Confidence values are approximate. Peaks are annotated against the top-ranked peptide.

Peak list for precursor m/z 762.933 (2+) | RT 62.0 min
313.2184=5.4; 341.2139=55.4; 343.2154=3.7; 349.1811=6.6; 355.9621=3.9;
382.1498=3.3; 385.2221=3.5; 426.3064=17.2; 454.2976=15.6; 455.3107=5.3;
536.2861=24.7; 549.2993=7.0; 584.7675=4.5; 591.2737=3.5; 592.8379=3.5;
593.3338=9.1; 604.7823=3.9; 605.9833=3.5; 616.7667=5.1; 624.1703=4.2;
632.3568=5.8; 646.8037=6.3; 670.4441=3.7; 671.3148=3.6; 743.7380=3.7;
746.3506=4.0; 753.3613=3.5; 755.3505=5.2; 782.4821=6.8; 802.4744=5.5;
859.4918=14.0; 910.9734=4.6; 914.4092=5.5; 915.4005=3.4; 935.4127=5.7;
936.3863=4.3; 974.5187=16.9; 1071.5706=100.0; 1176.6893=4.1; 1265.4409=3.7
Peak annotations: 313.2184 [a(3)], 341.2139 [b(3)], 349.1811 [y(3)], 426.3064 [a(4)], 454.2976 [b(4)], 536.2861 [y(11)^2], 592.8379 [y(12)^2], 632.3568 [y(6)], 802.4744 [y(8)], 859.4918 [y(9)], 974.5187 [y(10)], 1071.5706 [y(11)], 1176.6893 [b(12)]
Peptide call: ILNLPN(+0.98)GGIIGISSR
Assignment confidence: 90%
Alternative assignments: none in contention
Elemental formula: C67H117N19O21 | Theoretical neutral mass: 1523.8671 Da | Backbone bonds with an ion: 7 of 14 | Order taken from the database: I1-N3, G8-I9, I10-I12, S13-R15

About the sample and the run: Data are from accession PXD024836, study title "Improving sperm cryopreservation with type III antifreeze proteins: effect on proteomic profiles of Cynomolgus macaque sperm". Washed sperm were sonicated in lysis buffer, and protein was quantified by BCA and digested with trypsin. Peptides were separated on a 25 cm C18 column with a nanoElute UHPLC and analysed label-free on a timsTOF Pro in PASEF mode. Proteins were subjected to digestion with trypsin. The data come from timsTOF Pro.